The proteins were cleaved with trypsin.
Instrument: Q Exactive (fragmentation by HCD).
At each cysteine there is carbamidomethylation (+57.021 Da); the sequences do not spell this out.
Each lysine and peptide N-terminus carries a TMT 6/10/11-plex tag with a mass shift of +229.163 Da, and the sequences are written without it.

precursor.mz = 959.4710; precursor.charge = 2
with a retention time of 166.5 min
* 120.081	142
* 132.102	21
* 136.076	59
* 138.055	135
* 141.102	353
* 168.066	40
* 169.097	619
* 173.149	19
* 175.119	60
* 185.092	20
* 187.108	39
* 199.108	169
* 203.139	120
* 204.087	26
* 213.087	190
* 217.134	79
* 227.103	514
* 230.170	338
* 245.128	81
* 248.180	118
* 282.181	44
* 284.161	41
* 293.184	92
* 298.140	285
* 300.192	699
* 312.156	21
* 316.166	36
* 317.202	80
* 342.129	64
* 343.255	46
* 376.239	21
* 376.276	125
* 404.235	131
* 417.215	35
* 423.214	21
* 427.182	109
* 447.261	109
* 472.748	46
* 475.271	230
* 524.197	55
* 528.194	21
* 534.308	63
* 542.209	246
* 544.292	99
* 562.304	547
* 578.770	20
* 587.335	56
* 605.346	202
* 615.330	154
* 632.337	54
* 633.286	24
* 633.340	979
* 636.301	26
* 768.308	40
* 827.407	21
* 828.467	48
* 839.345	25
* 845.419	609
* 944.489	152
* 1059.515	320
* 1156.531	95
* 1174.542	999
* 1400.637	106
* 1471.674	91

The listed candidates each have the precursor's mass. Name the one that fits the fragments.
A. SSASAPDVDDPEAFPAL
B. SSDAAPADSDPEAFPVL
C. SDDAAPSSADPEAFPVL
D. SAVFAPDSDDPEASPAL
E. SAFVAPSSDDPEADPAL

Answer: A
Count of matched b and y ions: 15 for A, 3 for B, 2 for C, 4 for D and 4 for E.

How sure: 0.99
Identified fragments: y1 (132.10) | y2 (203.14) | y3 (300.19) | y4 (447.26) | b1 (317.20) | b2 (404.24) | b3 (475.27) | b4 (562.30) | b5 (633.34) | b7 (845.42) | b8 (944.49) | b9 (1059.52) | b10 (1174.54) | b12 (1400.64) | b13 (1471.67) | y3-18 (282.18) | b4-18 (544.29) | b5-18 (615.33) | b7-18 (827.41) | b10-18 (1156.53) | a2 (376.24) | a4 (534.31) | a5 (605.35) | internal AP-28 (141.10) | internal AP (169.10) | internal PD-28 (185.09) | internal PE-28 (199.11) | internal PD (213.09) | internal FP-28 (217.13) | internal PE (227.10) | internal FP (245.13) | internal PEA (298.14) | internal PDV (312.16) | internal AFP (316.17) | internal DPE (342.13) | internal PDVD (427.18) | internal PDVDD (542.21) | immonium F (120.08) | intact tag (230.17)